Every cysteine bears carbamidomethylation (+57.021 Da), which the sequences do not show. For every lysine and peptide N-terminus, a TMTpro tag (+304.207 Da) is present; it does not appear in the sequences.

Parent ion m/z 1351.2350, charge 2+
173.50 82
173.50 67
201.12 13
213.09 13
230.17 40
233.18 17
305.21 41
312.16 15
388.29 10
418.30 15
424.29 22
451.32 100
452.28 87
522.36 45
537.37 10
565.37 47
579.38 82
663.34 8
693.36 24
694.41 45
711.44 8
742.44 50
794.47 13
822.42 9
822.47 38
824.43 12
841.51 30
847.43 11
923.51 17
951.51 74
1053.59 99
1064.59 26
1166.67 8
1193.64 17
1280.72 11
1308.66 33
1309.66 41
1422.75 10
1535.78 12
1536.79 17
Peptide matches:
1. FLEQELEDINIPDVYGAK, probability 0.99
Molecular formula: C111[13C]14H195N23[15N]4O38
Error: +1.7 ppm
Share of listed intensity explained: 75%
Cleavages seen: 16 of 17
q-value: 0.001
Observed mass: 2700.455 Da
Fragment ions: {"213.09": "int PD", "305.21": "intact tag", "312.16": "int PDV", "424.29": "a1+", "451.32": "y1+", "452.28": "b1+", "522.36": "y2+", "537.37": "a2+", "565.37": "b2+", "579.38": "y3+", "694.41": "b3+", "742.44": "y4+", "794.47": "a4+", "822.47": "b4+", "841.51": "y5+", "923.51": "a5+", "951.51": "b5+", "1053.59": "y7+", "1064.59": "b6+", "1166.67": "y8+", "1193.64": "b7+", "1280.72": "y9+", "1308.66": "b8+", "1309.66": "b8+ iso1", "1535.78": "b10+", "1536.79": "b10+ iso1"}

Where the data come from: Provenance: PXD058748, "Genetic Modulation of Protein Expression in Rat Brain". Biological source: Rattus norvegicus. Digestion: trypsin. The peptide ions were fragmented by HCD; the mass spectrometer was Orbitrap Fusion.